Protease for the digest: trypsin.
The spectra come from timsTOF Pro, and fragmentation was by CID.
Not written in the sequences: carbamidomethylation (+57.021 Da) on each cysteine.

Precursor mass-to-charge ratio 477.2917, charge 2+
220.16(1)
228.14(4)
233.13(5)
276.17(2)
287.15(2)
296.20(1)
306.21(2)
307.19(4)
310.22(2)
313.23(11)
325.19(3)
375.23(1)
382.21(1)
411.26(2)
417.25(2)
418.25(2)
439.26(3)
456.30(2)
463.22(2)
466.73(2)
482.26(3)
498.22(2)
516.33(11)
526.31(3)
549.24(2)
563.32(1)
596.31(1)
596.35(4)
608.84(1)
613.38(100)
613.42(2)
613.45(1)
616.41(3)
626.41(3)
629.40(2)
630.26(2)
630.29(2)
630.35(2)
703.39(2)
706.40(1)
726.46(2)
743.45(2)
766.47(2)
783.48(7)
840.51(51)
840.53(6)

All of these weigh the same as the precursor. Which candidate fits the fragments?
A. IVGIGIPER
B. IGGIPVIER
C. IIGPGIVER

B: IGGIPVIER. b and y ion matches: 1 for A, 7 for B and 1 for C.

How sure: 99%
Interpreted peaks:
613.38 → y5
840.51 → y8
516.33 → y4
783.48 → y7
596.35 → y5-NH3
307.19 → y5++
228.14 → b3
439.26 → int(PVIE)
726.46 → y6
417.25 → y3
766.47 → y7-NH3